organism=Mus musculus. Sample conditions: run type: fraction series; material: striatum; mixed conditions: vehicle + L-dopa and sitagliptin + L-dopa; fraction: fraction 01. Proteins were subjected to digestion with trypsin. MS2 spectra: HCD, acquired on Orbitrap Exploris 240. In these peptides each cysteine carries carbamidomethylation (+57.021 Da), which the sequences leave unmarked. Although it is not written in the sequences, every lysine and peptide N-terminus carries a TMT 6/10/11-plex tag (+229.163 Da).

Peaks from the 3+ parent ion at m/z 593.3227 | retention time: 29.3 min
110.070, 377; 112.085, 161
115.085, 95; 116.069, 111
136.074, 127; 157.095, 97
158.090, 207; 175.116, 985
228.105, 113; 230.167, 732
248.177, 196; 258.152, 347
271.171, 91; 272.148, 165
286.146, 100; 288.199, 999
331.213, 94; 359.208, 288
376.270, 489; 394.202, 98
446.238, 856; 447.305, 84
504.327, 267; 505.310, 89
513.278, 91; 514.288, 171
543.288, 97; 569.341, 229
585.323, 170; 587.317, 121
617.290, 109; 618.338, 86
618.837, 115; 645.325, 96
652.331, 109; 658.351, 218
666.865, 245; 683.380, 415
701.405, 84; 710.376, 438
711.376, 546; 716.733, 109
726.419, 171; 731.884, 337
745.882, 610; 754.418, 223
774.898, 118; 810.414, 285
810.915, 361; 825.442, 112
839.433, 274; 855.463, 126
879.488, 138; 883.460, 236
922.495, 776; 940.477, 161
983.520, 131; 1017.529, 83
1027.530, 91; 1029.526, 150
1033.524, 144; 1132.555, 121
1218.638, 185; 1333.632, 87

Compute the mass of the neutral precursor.
First m/z − 1.00728, then × 3: 1776.946 Da.

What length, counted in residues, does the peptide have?
14 amino acid residues.

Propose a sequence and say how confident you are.
ESPPAQPTRAPELR, probability 0.99

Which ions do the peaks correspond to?
112.09 immonium R-NH3, 158.09 y1-NH3, 175.12 y1, 230.17 whole tag, 258.15 internal-TR, 271.17 y2-NH3, 288.20 y2, 331.21 a1, 359.21 b1, 394.20 internal-PPAQ, 446.24 b2, 514.29 y4, 543.29 b3, 585.32 y5, 587.32 precursor-H2O³⁺, 618.34 y11²⁺, 618.84 y11²⁺+i, 652.33 internal-PTRAPE, 658.35 y12-NH3²⁺, 666.87 y12²⁺, 683.38 a5, 710.38 y13²⁺, 711.38 b5, 745.88 b12²⁺, 825.44 y7-NH3, 839.43 b6, 922.50 y8-NH3, 1218.64 y11-NH3